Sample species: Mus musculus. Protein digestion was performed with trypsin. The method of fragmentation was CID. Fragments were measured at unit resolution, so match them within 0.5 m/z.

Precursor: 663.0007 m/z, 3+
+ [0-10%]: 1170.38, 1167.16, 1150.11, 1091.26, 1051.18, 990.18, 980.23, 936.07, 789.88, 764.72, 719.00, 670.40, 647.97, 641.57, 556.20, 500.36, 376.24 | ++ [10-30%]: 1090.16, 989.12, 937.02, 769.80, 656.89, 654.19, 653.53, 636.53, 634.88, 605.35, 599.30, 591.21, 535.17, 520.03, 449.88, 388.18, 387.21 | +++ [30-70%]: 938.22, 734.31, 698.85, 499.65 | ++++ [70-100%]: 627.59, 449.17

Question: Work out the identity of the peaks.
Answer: 376.24 = y1 | 449.17 = y6++ or b3 | 499.65 = y7++ | 520.03 = b4 | 535.17 = y8++ | 556.20 = y15+++ | 591.21 = b5 | 599.30 = y9++ | 605.35 = y16+++ | 634.88 = y10++ | 647.97 = b6 | 656.89 = prec-H2O+++ | 670.40 = y11++ | 698.85 = y12++ | 719.00 = b7 | 734.31 = y13++ | 769.80 = y14++ | 980.23 = y7-H2O | 989.12 = b10 | 990.18 = b10 M+1 | 1090.16 = b11 | 1091.26 = b11 M+1 | 1170.38 = b12-NH3

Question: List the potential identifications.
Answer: (+42.01)-MFQAAGAAQATPSHEAK(+229.16) (prob. 99%)

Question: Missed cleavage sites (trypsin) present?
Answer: None were missed.

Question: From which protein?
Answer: LIM domain-containing protein 2 (Limd2, Q8BGB5), residues 1 to 17.

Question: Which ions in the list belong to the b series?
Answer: b4, b5, b6, b7, b10 and b11.

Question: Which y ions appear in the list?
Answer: y1, y7, y8, y9, y10, y11, y12, y13, y14, y15 and y16.